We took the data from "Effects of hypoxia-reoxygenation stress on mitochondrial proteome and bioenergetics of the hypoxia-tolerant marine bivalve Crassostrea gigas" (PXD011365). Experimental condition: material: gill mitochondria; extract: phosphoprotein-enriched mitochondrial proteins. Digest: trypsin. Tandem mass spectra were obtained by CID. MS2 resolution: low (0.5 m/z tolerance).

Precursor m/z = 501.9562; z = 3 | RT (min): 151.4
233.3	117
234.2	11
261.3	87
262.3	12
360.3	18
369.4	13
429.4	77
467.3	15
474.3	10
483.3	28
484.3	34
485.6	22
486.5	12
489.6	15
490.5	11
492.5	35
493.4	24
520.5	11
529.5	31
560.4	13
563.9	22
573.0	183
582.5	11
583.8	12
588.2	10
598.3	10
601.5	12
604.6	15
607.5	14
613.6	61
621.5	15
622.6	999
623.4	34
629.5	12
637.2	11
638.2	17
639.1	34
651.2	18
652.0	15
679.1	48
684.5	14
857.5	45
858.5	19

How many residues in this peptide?
Length: 13 residues.

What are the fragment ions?
a2+: 233.3
b2+: 261.3
y9++: 529.5
y10-H2O++: 563.9
y10++: 573.0
y11-H2O++: 613.6
y11++: 622.6
y12++: 679.1
y7+: 857.5
y7+ isotope: 858.5

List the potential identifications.
FLVSSLPSLYHIK
Assignment confidence: confident
Lower-ranked matches: -